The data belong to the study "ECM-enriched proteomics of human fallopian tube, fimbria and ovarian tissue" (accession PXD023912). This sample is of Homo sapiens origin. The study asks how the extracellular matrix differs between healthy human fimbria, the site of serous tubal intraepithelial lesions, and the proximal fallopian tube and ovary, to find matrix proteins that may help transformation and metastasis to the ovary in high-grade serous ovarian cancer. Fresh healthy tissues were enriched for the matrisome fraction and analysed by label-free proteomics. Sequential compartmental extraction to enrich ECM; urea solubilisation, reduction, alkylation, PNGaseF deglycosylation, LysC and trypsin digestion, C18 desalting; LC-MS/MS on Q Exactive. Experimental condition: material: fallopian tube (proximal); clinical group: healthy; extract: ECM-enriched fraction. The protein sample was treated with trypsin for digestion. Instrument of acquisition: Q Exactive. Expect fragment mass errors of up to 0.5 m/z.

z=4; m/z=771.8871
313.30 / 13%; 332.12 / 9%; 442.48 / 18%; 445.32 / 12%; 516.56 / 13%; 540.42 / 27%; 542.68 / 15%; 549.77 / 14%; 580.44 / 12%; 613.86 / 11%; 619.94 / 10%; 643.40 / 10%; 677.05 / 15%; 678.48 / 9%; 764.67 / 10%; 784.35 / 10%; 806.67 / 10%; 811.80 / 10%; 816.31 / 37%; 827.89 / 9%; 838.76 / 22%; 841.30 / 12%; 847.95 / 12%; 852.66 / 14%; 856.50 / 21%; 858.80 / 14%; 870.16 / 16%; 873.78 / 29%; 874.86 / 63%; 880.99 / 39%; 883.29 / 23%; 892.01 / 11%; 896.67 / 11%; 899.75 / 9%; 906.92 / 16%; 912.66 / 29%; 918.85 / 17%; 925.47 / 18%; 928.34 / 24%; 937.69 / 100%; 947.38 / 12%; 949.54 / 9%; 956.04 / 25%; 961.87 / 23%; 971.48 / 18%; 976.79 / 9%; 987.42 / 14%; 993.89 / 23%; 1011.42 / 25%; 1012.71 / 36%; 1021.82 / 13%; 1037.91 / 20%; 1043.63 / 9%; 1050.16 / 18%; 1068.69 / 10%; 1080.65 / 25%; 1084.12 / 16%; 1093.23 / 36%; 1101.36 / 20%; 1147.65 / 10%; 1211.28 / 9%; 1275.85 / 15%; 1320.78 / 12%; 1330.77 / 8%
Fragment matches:
* 332.12 = y3
* 445.32 = y4
* 1043.63 = y10
* 816.31 = y15(2+)
* 873.78 = y16(2+)
* 937.69 = y17(2+)
* 993.89 = y18(2+)
* 1037.91 = y19(2+)
* 1101.36 = y20(2+)
* 313.30 = b3
* 883.29 = b8
* 1011.42 = b9
* 856.50 = b15(2+)
* 892.01 = b16(2+)
* 956.04 = b17(2+)
* 1050.16 = b19(2+)
* 1320.78 = b24(2+)
* 1012.71 = b18-H2O(2+)
Putative IDs: {"QALEEQLAQSLQDQEAQMGTLQQALQGK": "90%"}
Monoisotopic mass: 3083.5193 Da
Intensity explained: 37%
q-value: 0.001
Protein: Ciliary rootlet coiled-coil protein 2 (CROCC2, H7BZ55)
Protein positions: 729-756
Neutral mass: 3083.519 Da